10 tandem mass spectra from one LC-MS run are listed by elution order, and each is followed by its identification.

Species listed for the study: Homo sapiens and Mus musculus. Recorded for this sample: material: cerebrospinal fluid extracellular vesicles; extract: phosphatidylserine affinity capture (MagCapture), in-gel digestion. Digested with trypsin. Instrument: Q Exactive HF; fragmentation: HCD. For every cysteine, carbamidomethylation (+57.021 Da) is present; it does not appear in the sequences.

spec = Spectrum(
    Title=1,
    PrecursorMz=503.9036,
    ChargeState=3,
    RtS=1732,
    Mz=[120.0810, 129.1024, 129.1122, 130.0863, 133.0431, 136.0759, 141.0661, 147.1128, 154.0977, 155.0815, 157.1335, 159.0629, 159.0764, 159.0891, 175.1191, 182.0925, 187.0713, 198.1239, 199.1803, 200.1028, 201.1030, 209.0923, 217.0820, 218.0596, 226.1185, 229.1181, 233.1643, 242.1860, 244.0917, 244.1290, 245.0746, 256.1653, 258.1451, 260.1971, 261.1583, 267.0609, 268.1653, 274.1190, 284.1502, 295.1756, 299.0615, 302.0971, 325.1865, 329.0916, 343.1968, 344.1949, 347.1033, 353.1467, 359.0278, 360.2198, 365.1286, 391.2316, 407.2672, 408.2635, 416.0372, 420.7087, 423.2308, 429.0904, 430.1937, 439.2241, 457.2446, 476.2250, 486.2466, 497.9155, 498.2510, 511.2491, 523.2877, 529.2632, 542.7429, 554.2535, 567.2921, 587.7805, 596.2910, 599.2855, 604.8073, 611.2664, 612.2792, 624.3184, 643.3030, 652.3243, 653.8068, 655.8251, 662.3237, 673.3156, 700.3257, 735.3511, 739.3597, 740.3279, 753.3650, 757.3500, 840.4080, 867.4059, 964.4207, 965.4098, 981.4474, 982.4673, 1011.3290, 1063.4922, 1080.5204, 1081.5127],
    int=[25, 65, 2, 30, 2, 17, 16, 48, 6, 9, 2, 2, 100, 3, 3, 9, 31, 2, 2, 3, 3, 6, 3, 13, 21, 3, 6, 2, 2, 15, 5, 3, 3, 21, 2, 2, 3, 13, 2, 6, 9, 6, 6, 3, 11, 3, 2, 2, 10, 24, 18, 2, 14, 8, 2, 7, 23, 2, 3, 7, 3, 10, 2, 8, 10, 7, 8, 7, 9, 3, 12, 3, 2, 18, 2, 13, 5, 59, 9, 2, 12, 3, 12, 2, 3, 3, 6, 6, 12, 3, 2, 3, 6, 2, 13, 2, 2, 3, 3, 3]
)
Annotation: [(120.0810, "immonium F"), (129.1024, "y1-18"), (130.0863, "y1-17"), (133.0431, "immonium C(cam)"), (147.1128, "y1"), (159.0764, "a2"), (187.0713, "b2"), (218.0596, "internal-GC"), (233.1643, "internal-FI-28"), (242.1860, "y2-18"), (244.0917, "internal-NE"), (244.1290, "internal-DK"), (260.1971, "y2"), (261.1583, "internal-FI"), (284.1502, "y4^2+"), (302.0971, "b3"), (329.0916, "internal-EGC-18"), (343.1968, "internal-DKV"), (347.1033, "internal-EGC"), (365.1286, "internal-GCF"), (407.2672, "y3"), (430.1937, "b4"), (457.2446, "internal-DKVN"), (511.2491, "b5-18"), (529.2632, "b5"), (567.2921, "y4"), (596.2910, "y10-17^2+"), (604.8073, "y10^2+"), (624.3184, "y5"), (643.3030, "b6"), (653.8068, "y11-17^2+"), (662.3237, "y11^2+"), (735.3511, "y6-18"), (740.3279, "b7-17"), (753.3650, "y6"), (757.3500, "b7"), (867.4059, "y7"), (964.4207, "y8-17"), (981.4474, "y8"), (1063.4922, "y9-17"), (1080.5204, "y9")]
Top candidate: DADKVNNEGCFIK - near certain
Error: -2.6 ppm; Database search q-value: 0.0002; Observed mass: 1508.689 Da

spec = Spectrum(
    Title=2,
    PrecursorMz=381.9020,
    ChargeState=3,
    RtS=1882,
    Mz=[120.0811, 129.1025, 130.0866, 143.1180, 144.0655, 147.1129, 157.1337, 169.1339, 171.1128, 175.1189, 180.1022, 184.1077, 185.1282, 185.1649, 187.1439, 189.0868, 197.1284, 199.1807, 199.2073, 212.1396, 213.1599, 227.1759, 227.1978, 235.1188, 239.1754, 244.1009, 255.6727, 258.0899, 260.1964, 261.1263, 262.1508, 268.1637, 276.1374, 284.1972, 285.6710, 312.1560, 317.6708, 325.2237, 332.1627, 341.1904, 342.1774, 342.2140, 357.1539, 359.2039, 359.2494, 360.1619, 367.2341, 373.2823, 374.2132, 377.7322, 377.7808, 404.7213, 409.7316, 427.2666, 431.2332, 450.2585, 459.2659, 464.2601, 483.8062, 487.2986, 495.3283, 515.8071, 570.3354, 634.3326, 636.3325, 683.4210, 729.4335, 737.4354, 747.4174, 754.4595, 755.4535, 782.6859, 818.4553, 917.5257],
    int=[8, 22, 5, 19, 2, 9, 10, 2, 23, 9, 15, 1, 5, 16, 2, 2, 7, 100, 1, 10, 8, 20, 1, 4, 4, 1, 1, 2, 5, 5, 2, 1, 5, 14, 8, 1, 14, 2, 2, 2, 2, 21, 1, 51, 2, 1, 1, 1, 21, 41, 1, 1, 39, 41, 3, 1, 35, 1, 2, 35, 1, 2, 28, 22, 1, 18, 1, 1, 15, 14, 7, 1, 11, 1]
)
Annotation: [(143.1180, "internal-VA-28"), (157.1337, "internal-AL-28"), (171.1128, "internal-VA"), (175.1189, "y1"), (185.1282, "internal-AL"), (185.1649, "internal-IV-28"), (199.1807, "a2"), (213.1599, "internal-IV"), (227.1759, "b2"), (261.1263, "internal-LM[Oxidation]"), (262.1508, "y2"), (276.1374, "internal-M[Oxidation]K"), (284.1972, "internal-IVA"), (285.6710, "y5-64^2+"), (317.6708, "y5^2+"), (332.1627, "internal-ALM[Oxidation]"), (341.1904, "y3-18"), (342.1774, "y3-17"), (342.2140, "y6-64^2+"), (359.2039, "y3"), (374.2132, "y6^2+"), (377.7322, "y7-64^2+"), (409.7316, "y7^2+"), (427.2666, "y8-64^2+"), (431.2332, "internal-VALM[Oxidation]"), (450.2585, "y8-18^2+"), (459.2659, "y8^2+"), (483.8062, "y9-64^2+"), (487.2986, "y4"), (515.8071, "y9^2+"), (570.3354, "y5-64"), (634.3326, "y5"), (683.4210, "y6-64"), (747.4174, "y6"), (754.4595, "y7-64"), (818.4553, "y7"), (917.5257, "y8")]
Top candidate: LIVALM[Oxidation]KPSR - near certain
Error: -0.3 ppm; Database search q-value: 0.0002; Observed mass: 1142.684 Da

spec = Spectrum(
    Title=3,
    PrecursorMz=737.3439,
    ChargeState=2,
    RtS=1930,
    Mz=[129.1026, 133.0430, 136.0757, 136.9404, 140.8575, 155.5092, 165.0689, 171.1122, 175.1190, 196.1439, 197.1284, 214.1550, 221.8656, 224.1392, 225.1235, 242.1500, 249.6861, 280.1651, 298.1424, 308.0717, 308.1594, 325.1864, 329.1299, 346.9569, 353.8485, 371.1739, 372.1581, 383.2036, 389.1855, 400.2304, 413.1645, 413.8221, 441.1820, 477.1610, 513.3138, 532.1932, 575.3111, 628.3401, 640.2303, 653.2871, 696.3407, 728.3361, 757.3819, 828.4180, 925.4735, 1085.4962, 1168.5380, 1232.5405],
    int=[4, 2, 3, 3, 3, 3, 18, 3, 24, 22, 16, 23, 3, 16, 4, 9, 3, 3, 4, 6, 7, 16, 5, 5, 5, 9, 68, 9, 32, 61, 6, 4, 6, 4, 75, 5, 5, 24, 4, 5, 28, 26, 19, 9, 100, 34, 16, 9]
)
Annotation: [(133.0430, "immonium C(cam)"), (175.1190, "y1"), (214.1550, "a2"), (224.1392, "b2-18"), (225.1235, "b2-17"), (242.1500, "b2"), (298.1424, "internal-PAE"), (308.0717, "internal-M[Oxidation]C"), (325.1864, "b3-64"), (329.1299, "internal-CPA"), (371.1739, "b3-18"), (372.1581, "b3-17"), (383.2036, "y3-17"), (389.1855, "b3"), (400.2304, "y3"), (413.1645, "internal-PAED"), (513.3138, "y4"), (532.1932, "b4-17"), (628.3401, "y5"), (728.3361, "p-18^2+"), (757.3819, "y6"), (828.4180, "y7"), (925.4735, "y8"), (1085.4962, "y9"), (1168.5380, "y10-64"), (1232.5405, "y10")]
Top candidate: QLM[Oxidation]CPAEDLPQR - near certain
Error: -1.3 ppm; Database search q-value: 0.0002; Observed mass: 1472.673 Da

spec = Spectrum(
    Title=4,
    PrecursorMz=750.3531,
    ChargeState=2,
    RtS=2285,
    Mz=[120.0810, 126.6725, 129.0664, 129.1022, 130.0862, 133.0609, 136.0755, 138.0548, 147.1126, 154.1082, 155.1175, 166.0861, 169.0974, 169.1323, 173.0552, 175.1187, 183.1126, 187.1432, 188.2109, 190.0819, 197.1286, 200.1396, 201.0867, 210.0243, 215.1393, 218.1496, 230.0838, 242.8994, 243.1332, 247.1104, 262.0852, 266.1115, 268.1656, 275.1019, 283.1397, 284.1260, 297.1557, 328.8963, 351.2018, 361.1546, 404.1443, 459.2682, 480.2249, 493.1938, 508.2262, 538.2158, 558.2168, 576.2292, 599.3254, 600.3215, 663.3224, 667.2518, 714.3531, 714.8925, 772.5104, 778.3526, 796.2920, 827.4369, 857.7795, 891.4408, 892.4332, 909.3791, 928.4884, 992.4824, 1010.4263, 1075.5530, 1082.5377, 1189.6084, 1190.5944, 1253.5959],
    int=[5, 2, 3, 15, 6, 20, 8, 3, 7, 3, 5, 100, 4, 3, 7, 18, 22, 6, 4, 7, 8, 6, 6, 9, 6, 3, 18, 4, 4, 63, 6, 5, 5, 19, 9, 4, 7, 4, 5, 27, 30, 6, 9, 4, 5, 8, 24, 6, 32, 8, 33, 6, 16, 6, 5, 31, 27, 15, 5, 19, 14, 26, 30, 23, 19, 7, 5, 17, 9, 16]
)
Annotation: [(120.0810, "immonium F"), (175.1187, "y1"), (183.1126, "b2-64"), (247.1104, "b2"), (262.0852, "internal-GM[Oxidation]G"), (297.1557, "b3-64"), (361.1546, "b3"), (459.2682, "y4"), (480.2249, "a4"), (508.2262, "b4"), (599.3254, "y6-64"), (663.3224, "y6"), (714.3531, "y7-64"), (778.3526, "y7"), (827.4369, "y8-64"), (891.4408, "y8"), (928.4884, "y9-64"), (992.4824, "y9"), (1075.5530, "y10-64"), (1253.5959, "y11")]
Top candidate: VM[Oxidation]NFTIDGM[Oxidation]GNLR - near certain
Error: +0.5 ppm; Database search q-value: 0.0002; Observed mass: 1498.692 Da

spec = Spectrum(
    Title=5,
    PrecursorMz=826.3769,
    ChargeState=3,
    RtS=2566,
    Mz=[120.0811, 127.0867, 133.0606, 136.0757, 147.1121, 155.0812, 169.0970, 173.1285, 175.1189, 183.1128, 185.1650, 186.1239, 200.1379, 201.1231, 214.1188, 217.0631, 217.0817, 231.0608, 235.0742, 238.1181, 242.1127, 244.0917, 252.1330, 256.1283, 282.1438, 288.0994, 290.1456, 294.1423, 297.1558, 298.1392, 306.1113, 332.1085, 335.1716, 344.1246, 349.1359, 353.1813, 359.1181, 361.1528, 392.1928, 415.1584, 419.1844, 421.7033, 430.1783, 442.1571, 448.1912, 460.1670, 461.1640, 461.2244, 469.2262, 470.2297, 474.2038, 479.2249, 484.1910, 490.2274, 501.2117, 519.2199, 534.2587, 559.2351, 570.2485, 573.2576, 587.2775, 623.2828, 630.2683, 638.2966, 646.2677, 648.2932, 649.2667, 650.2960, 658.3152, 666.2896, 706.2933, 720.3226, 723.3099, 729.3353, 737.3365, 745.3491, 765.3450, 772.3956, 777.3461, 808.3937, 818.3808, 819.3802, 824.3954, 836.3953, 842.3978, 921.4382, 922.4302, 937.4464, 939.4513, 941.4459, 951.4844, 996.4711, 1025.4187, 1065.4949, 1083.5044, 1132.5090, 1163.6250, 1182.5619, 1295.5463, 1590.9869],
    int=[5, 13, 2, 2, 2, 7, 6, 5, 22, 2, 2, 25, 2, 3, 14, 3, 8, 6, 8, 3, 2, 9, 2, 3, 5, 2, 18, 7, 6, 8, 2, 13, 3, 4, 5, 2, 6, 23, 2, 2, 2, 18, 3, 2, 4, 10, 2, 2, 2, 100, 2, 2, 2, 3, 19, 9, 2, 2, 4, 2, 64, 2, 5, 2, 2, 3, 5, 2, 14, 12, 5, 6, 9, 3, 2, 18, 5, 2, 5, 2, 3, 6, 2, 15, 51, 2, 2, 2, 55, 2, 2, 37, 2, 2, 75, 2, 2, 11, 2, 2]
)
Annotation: [(120.0811, "immonium F"), (127.0867, "internal-GP-28"), (155.0812, "internal-GP"), (169.0970, "internal-AP"), (175.1189, "y1"), (186.1239, "a2"), (214.1188, "b2"), (217.0631, "internal-M[Oxidation]S-18"), (217.0817, "internal-TD"), (231.0608, "internal-DD"), (235.0742, "internal-M[Oxidation]S"), (238.1181, "internal-PSA-18"), (242.1127, "internal-SGP"), (244.0917, "internal-DQ"), (252.1330, "internal-GPP"), (256.1283, "internal-PSA"), (282.1438, "internal-PPS"), (288.0994, "internal-M[Oxidation]SA-18"), (290.1456, "y2"), (294.1423, "y5^2+"), (297.1558, "b3-64"), (298.1392, "internal-PAE"), (306.1113, "internal-M[Oxidation]SA"), (332.1085, "internal-TDD"), (344.1246, "b3-17"), (353.1813, "internal-PPSA"), (359.1181, "internal-DDQ"), (361.1528, "b3"), (419.1844, "y3"), (421.7033, "y8^2+"), (430.1783, "b4-18"), (460.1670, "internal-TDDQ"), (461.2244, "y9-18^2+"), (470.2297, "y9^2+"), (490.2274, "y4"), (501.2117, "b5-18"), (519.2199, "b5"), (570.2485, "y5-17"), (587.2775, "y5"), (638.2966, "a6"), (649.2667, "b6-17"), (658.3152, "y6"), (666.2896, "b6"), (723.3099, "b7"), (745.3491, "y7"), (772.3956, "b8-64"), (818.3808, "b8-18"), (824.3954, "y8-18"), (836.3953, "b8"), (842.3978, "y8"), (921.4382, "y9-18"), (922.4302, "y9-17"), (937.4464, "b9"), (939.4513, "y9"), (996.4711, "y10"), (1065.4949, "y11-18"), (1083.5044, "y11"), (1132.5090, "y22^2+"), (1295.5463, "b12")]
Top candidate: NVM[Oxidation]SAFGLTDDQVSGPPSAPAEDR - near certain
Error: -3.5 ppm; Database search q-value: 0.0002; Observed mass: 2476.109 Da

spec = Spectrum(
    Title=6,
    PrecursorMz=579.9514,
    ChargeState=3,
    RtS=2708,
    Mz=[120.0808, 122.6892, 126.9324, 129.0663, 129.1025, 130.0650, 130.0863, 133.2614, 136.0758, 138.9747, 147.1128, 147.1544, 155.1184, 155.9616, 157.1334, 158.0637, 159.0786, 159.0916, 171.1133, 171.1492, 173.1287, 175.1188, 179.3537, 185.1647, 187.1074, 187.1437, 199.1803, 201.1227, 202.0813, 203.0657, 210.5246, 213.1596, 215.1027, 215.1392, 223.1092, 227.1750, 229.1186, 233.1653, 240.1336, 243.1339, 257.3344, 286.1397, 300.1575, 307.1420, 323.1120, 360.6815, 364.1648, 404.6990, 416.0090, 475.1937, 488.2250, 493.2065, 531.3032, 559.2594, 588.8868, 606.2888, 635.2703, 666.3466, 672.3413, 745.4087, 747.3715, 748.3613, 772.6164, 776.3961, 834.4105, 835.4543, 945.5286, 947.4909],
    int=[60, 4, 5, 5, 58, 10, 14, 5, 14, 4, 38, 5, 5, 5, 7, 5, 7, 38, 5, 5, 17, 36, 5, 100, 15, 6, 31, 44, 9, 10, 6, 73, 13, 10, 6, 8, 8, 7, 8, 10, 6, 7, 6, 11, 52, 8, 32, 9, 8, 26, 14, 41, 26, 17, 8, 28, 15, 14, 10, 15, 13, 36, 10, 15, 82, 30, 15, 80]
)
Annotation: [(129.1025, "y1-18"), (130.0863, "y1-17"), (147.1128, "y1"), (286.1397, "internal-DGL"), (300.1575, "internal-IEG"), (307.1420, "y2"), (364.1648, "y3"), (475.1937, "y4-18"), (493.2065, "y4"), (606.2888, "y5"), (635.2703, "b5"), (748.3613, "b6"), (776.3961, "y7")]
Top candidate: KTEM[Oxidation]EIVDGLIEGCK - near certain
Error: -0.1 ppm; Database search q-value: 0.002; Observed mass: 1736.832 Da

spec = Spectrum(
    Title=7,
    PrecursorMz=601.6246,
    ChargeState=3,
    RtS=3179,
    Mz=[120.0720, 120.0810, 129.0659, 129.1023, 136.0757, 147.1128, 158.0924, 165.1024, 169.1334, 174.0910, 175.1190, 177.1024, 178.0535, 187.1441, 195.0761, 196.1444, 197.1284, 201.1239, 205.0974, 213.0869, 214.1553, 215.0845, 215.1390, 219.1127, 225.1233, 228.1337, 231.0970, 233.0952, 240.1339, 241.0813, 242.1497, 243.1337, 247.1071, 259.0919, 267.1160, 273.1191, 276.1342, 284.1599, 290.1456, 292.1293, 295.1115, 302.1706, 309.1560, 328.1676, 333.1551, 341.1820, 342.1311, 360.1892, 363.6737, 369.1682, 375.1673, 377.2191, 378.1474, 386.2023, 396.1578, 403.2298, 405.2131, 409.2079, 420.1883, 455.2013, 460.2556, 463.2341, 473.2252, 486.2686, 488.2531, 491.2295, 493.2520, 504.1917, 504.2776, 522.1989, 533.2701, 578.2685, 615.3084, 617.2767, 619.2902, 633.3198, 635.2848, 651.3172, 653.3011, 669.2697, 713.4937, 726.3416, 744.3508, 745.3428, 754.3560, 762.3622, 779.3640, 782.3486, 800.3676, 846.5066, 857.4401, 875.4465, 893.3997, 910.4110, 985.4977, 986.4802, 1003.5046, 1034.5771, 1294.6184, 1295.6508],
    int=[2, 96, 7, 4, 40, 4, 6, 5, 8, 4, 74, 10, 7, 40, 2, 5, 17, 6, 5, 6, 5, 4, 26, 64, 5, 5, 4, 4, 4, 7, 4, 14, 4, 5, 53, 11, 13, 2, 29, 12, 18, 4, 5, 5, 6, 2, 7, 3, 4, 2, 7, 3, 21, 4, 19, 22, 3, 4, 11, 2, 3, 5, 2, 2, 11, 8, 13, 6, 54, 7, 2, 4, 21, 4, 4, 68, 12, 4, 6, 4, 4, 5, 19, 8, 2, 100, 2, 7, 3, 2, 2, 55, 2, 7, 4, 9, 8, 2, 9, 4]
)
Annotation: [(120.0810, "immonium F"), (136.0757, "immonium Y"), (158.0924, "y1-17"), (175.1190, "y1"), (177.1024, "internal-GF-28"), (187.1441, "internal-TI-28"), (197.1284, "internal-TI-18"), (201.1239, "internal-IS"), (205.0974, "internal-GF"), (213.0869, "internal-ET-18"), (214.1553, "internal-QI-28"), (215.0845, "internal-MT-18"), (215.1390, "internal-TI"), (225.1233, "internal-IE-18"), (231.0970, "internal-ET"), (233.0952, "internal-MT"), (241.0813, "internal-EE-18"), (242.1497, "internal-QI"), (243.1337, "internal-IE"), (259.0919, "internal-EE"), (267.1160, "a2"), (273.1191, "y2-17"), (276.1342, "internal-FQ"), (284.1599, "internal-TIS-18"), (290.1456, "y2"), (292.1293, "internal-SGF"), (295.1115, "b2"), (302.1706, "internal-TIS"), (333.1551, "internal-GFQ"), (378.1474, "b3-18"), (386.2023, "y3-17"), (396.1578, "b3"), (403.2298, "y3"), (405.2131, "internal-ISGF"), (420.1883, "internal-SGFQ"), (473.2252, "internal-IEET"), (486.2686, "y4-18"), (491.2295, "b4-18"), (493.2520, "y8-18^2+"), (504.2776, "y4"), (578.2685, "b5-18"), (615.3084, "y5-18"), (633.3198, "y5"), (635.2848, "b6-18"), (653.3011, "b6"), (744.3508, "y6-18"), (745.3428, "y6-17"), (762.3622, "y6"), (782.3486, "b7-18"), (800.3676, "b7"), (857.4401, "y7-18"), (875.4465, "y7"), (910.4110, "b8-18"), (985.4977, "y8-18"), (986.4802, "y8-17"), (1003.5046, "y8"), (1294.6184, "y11")]
Top candidate: YMTISGFQIEETIDR - near certain
Error: -2.0 ppm; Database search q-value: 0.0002; Observed mass: 1801.852 Da

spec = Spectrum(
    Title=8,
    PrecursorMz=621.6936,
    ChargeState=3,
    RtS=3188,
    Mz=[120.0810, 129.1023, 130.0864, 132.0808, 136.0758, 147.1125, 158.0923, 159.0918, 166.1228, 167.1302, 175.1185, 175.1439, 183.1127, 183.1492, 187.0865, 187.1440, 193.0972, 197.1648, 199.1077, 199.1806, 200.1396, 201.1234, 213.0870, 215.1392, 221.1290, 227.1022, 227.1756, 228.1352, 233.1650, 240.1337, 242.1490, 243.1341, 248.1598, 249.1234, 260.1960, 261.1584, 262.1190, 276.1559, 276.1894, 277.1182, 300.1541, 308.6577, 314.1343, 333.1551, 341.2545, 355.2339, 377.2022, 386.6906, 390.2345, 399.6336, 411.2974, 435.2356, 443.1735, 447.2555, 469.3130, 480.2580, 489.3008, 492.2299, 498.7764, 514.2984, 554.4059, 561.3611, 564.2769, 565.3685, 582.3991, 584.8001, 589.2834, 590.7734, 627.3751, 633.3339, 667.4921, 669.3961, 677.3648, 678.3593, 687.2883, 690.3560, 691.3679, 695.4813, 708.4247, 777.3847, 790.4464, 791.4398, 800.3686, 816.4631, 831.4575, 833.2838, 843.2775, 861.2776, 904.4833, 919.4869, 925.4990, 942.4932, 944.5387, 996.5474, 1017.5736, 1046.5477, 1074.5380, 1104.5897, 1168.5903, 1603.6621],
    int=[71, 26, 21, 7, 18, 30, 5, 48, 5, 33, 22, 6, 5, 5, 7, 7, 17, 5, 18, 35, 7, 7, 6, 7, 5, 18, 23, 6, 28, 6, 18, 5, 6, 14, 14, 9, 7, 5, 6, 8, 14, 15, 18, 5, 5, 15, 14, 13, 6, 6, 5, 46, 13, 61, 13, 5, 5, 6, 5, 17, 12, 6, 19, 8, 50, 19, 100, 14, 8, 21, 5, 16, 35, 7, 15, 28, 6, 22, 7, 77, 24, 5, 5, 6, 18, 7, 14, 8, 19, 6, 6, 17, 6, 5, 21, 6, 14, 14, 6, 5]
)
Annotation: [(120.0810, "immonium F"), (129.1023, "y1-18"), (130.0864, "y1-17"), (147.1125, "y1"), (187.1440, "y3^2+"), (260.1960, "y2"), (341.2545, "b3"), (469.3130, "b4"), (554.4059, "a5"), (561.3611, "y5"), (565.3685, "b5-17"), (582.3991, "b5"), (584.8001, "y10^2+"), (695.4813, "b6"), (708.4247, "y6"), (942.4932, "y8"), (1104.5897, "y10-64"), (1168.5903, "y10")]
Top candidate: KVLQIIPESM[Oxidation]FTSLLK - near certain
Error: +0.1 ppm; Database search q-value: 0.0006; Observed mass: 1862.059 Da

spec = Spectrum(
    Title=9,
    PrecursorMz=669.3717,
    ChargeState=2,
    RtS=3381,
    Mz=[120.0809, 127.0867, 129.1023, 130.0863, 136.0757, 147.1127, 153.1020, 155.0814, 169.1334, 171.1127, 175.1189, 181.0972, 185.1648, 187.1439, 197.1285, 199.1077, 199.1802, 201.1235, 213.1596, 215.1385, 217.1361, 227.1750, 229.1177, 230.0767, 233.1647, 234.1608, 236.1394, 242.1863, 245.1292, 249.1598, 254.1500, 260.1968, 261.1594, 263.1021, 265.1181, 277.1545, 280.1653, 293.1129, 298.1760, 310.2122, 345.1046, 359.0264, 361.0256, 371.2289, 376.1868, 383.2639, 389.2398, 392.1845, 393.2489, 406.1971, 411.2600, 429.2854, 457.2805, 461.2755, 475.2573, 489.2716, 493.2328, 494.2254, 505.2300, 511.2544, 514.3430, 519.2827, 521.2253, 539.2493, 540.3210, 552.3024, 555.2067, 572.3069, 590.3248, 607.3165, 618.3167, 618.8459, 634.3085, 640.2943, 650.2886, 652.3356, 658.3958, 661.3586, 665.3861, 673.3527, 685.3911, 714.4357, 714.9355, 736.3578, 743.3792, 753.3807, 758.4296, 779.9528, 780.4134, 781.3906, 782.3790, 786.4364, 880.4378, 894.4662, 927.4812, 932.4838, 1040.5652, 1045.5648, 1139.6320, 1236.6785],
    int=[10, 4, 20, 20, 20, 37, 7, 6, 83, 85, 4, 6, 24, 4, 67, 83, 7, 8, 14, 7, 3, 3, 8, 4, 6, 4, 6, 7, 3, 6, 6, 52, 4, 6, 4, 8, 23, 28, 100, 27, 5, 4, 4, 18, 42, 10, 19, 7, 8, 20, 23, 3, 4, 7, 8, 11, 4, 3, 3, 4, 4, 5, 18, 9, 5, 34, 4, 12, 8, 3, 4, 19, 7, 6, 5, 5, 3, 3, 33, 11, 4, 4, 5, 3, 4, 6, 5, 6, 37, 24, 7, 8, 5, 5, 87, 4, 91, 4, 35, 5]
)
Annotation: [(120.0809, "immonium F"), (129.1023, "y1-18"), (130.0863, "y1-17"), (136.0757, "immonium Y"), (147.1127, "y1"), (169.1334, "internal-PV-28"), (171.1127, "a2"), (181.0972, "b2-18"), (185.1648, "internal-VL-28"), (197.1285, "internal-PV"), (199.1077, "b2"), (201.1235, "internal-DI-28"), (213.1596, "internal-VL"), (229.1177, "internal-DI"), (233.1647, "internal-LF-28"), (242.1863, "y2-18"), (249.1598, "internal-IY-28"), (260.1968, "y2"), (261.1594, "internal-LF"), (263.1021, "internal-FD"), (265.1181, "internal-YE-28"), (277.1545, "internal-IY"), (280.1653, "b3-18"), (293.1129, "internal-YE"), (298.1760, "b3"), (310.2122, "internal-PVL"), (371.2289, "y3-18"), (376.1868, "internal-LFD"), (383.2639, "a4"), (389.2398, "y3"), (392.1845, "internal-DIY"), (393.2489, "b4-18"), (406.1971, "internal-IYE"), (411.2600, "b4"), (457.2805, "internal-PVLF"), (475.2573, "internal-VLFD"), (489.2716, "internal-LFDI"), (519.2827, "internal-IYEI"), (521.2253, "internal-DIYE"), (539.2493, "internal-FDIY"), (540.3210, "b5-18"), (552.3024, "y4"), (572.3069, "internal-PVLFD"), (618.8459, "y10^2+"), (665.3861, "y5"), (673.3527, "b6"), (685.3911, "internal-PVLFDI"), (780.4134, "y6"), (786.4364, "b7"), (927.4812, "y7"), (1040.5652, "y8"), (1139.6320, "y9"), (1236.6785, "y10")]
Top candidate: TPVLFDIYEIK - near certain
Error: +0.7 ppm; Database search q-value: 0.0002; Observed mass: 1336.729 Da

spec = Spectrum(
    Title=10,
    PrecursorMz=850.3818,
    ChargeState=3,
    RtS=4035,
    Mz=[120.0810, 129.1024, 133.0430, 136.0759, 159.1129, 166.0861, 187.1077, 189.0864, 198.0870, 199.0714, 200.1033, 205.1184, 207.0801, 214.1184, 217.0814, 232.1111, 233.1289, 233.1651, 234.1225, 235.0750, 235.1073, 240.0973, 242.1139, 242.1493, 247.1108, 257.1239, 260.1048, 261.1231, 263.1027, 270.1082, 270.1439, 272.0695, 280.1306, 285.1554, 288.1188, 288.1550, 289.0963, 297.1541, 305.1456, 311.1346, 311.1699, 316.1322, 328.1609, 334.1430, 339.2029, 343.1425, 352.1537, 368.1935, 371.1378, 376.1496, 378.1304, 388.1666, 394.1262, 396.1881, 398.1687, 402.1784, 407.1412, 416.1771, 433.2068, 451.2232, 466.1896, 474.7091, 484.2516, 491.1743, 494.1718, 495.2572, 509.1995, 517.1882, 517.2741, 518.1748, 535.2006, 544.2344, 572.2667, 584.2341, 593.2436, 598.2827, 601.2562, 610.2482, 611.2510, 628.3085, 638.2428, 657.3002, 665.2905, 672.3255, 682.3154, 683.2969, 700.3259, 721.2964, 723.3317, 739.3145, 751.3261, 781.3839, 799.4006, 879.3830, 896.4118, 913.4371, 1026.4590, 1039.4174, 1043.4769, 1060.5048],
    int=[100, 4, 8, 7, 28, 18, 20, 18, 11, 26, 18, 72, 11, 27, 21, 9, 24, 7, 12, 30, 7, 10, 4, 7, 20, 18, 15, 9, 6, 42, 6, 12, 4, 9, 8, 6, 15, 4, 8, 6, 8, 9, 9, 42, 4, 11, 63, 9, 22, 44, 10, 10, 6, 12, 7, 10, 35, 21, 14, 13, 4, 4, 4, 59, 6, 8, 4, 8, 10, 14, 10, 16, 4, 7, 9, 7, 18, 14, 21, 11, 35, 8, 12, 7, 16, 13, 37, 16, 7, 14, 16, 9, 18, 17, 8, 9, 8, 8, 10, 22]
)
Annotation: [(120.0810, "immonium F"), (133.0430, "immonium C(cam)"), (136.0759, "immonium Y"), (187.1077, "y2-18"), (189.0864, "a2"), (199.0714, "b2-18"), (200.1033, "internal-AQ"), (205.1184, "y2"), (207.0801, "internal-M[Oxidation]S-28"), (214.1184, "internal-VN"), (217.0814, "b2"), (232.1111, "internal-CV-28"), (233.1289, "internal-PY-28"), (235.0750, "internal-M[Oxidation]S"), (235.1073, "internal-DF-28"), (242.1493, "internal-IQ"), (247.1108, "internal-VM[Oxidation]"), (257.1239, "internal-QQ"), (260.1048, "internal-CV"), (261.1231, "internal-PY"), (263.1027, "internal-DF"), (270.1082, "b3-18"), (285.1554, "internal-QGV"), (288.1188, "b3"), (288.1550, "y3-64"), (289.0963, "internal-QC"), (328.1609, "internal-AQQ"), (334.1430, "y3-18"), (352.1537, "y3"), (376.1496, "internal-PYD"), (378.1304, "internal-DDF"), (388.1666, "internal-QCV"), (394.1262, "internal-YDD"), (398.1687, "b4-18"), (402.1784, "internal-IQC"), (407.1412, "internal-CVM[Oxidation]"), (416.1771, "b4"), (433.2068, "y4-18"), (451.2232, "y4"), (491.1743, "internal-PYDD"), (494.1718, "internal-CVM[Oxidation]S"), (535.2006, "internal-QCVM[Oxidation]"), (544.2344, "b5"), (584.2341, "b6-17"), (593.2436, "y5-18"), (601.2562, "b6"), (611.2510, "y5"), (638.2428, "internal-PYDDF"), (682.3154, "b7-18"), (683.2969, "b7-17"), (700.3259, "b7"), (721.2964, "y6-18"), (739.3145, "y6"), (751.3261, "internal-PYDDFI"), (781.3839, "b8-18"), (799.4006, "b8"), (896.4118, "b9-17"), (913.4371, "b9"), (1043.4769, "b10-17"), (1060.5048, "b10")]
Top candidate: DTAQQGVVNFPYDDFIQCVM[Oxidation]SV - near certain
Error: -0.6 ppm; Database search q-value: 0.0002; Observed mass: 2548.124 Da